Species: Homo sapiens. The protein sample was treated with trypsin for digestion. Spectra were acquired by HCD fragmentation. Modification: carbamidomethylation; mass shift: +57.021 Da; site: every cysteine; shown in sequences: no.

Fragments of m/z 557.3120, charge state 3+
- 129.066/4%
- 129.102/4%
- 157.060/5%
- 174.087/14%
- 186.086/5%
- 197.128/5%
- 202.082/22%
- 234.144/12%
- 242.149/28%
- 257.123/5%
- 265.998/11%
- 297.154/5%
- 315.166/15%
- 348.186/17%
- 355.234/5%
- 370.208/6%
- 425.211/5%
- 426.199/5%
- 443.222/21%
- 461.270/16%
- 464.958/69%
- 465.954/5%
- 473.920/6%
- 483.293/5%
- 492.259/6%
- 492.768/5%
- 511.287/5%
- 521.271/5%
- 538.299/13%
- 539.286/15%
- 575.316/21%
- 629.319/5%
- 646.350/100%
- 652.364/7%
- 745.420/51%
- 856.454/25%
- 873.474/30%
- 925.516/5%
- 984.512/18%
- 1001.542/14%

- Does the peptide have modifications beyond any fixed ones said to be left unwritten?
  Modifications to report: none.

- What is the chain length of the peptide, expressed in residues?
  It contains 16 residues.

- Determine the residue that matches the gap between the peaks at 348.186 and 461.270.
  The spacing of 113.084 matches leucine or isoleucine (L/I), whose residue mass is 113.084.

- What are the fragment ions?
  129.066 internal GA, 129.102 y1-H2O, 174.087 a2, 186.086 internal AN, 202.082 b2, 234.144 y2, 242.149 internal LQ, 257.123 internal QQ, 297.154 b3-H2O, 315.166 b3, 348.186 y3, 355.234 internal ILQ, 370.208 internal LQQ, 425.211 b5-H2O, 426.199 b5-NH3, 443.222 b5, 461.270 y4, 483.293 internal ILQQ, 492.259 y9-H2O^2, 538.299 b6-H2O, 539.286 b6-NH3, 575.316 y5, 629.319 y6-NH3, 646.350 y6, 652.364 b7-NH3, 745.420 y7, 856.454 y8-NH3, 873.474 y8, 925.516 b9, 984.512 y9-NH3, 1001.542 y9

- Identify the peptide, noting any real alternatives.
  NSLGAILQQVANLNSK
Probability correct: 99%

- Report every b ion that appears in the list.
  b2, b3, b5 and b9.

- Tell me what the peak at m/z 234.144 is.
  What appears at m/z 234.144 is y2, namely the last 2 residues (SK), charge 1+.